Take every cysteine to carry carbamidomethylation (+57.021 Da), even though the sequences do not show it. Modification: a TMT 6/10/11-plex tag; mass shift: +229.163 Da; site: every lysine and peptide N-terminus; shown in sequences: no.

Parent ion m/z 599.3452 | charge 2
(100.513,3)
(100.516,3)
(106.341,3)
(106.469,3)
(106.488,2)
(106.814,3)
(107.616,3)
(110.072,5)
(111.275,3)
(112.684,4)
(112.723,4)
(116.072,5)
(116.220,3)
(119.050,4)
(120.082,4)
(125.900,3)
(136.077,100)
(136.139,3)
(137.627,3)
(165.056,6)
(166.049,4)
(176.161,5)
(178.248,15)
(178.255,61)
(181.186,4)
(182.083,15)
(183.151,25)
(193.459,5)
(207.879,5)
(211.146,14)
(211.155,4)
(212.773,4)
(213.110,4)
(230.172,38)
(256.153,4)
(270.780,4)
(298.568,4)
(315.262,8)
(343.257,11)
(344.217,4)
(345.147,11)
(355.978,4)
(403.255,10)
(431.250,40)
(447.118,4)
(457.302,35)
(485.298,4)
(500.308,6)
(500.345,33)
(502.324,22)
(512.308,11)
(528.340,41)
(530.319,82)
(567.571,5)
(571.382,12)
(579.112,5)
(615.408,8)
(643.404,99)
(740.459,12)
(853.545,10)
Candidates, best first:
1. NSVIPIYY, probability 0.99
Modifications: only the fixed ones; Molecular formula: C55[13C]4H89N10[15N]O15; Calculated mass: 1196.6644 Da; Precursor error: +9.5 ppm; Matched intensity: 58%; Cleavages seen: 7 of 7; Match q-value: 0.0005; Species: Desulfitobacterium hafniense; Measured neutral mass: 1196.676 Da
Annotation: 136.077 Imm-Y, 643.404 b4, 530.319 b3, 431.250 b2, 230.172 intact tag, 183.151 int IP-CO, 502.324 a3, 182.083 y1, 211.146 int IP, 740.459 b5, 512.308 b3-H2O, 345.147 y2, 853.545 b6, 403.255 a2, 615.408 a4, 344.217 b1

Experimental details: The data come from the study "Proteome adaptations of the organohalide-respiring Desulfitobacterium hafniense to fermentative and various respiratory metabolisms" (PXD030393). The sample analysed here came from Desulfitobacterium hafniense DCB-2. The sample: strain: DCB-2; material: cells; extract: OFF-Gel peptide fraction; fraction: 05. Cleaved with trypsin. MS2 spectra: HCD, acquired on Orbitrap Fusion Lumos.